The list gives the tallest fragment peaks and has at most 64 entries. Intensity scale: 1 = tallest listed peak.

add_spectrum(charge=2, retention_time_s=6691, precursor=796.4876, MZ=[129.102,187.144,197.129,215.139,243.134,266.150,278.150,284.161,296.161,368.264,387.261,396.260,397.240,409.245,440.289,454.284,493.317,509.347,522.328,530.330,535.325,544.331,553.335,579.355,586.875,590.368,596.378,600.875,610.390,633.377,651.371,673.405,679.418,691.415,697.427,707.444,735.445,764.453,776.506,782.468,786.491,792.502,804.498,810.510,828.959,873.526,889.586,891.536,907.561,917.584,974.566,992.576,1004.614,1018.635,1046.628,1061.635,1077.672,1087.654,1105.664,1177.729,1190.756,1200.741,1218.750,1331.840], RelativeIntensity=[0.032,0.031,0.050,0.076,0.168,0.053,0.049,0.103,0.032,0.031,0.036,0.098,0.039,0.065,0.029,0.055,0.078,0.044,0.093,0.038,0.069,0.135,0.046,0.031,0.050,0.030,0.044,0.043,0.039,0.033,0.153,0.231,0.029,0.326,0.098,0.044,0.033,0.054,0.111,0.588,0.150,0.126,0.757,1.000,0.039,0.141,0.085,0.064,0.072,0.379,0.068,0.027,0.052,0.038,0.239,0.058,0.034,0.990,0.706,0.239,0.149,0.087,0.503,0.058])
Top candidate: LTSIPKGLPPTLLEL
How sure: 99%
Modified residues: none | Molecular formula: C75H130N16O21 | Monoisotopic mass: 1590.9596 Da | Bond coverage: 9 of 14 | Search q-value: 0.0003 | Species: Mus musculus | Precursor neutral mass: 1590.961 Da
Peak assignments:
187.14: a2+
197.13: b2-H2O+
215.14: b2+
243.13: y2-H2O+
278.15: internal-PPT-H2O
284.16: b3-H2O+
296.16: internal-PPT
396.26: internal-IPKG
397.24: b4-H2O+
409.25: internal-LPPT
454.28: b9++
493.32: internal-PKGLP
522.33: internal-PPTLL
544.33: b11-H2O++
553.34: b11++
590.37: internal-PKGLPP
600.88: b12-H2O++
651.37: internal-PPTLLE
679.42: b7-H2O+
697.43: b7+
764.45: y7-H2O+
782.47: y7+
792.50: b8-H2O+
810.51: b8+
907.56: b9+
1004.61: b10+
1077.67: a11+
1087.65: b11-H2O+
1105.66: b11+
1177.73: y11+
1190.76: a12+
1200.74: b12-H2O+
1218.75: b12+
1331.84: b13+

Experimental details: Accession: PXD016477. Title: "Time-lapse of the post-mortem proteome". The biological source of the sample is Mus musculus. This study follows the proteome of the mouse mandible (dentary) through post-mortem time to see which cellular pathways persist or change after death. Dentaries from adult male mice kept at 21 °C after death were collected at 1, 3, 6, 24, 96, 168 and 720 h post-mortem, with three or four dentaries per time point, and compared by label-free spectral counting. Dentaries cleaned, crushed, HCl-demineralised; pellet resuspended in ammonium bicarbonate/DTT/urea, trypsin digested; nano-LC C18 120 min gradient on Q Exactive, DDA top-10, label-free spectral counting. Recorded for this sample: strain: CBB6F1; material: mandible (dentary); genotype: wild type; treatment: post-mortem at 21 °C; time: 24 h post-mortem. Cleaved with trypsin. Acquisition instrument: Q Exactive.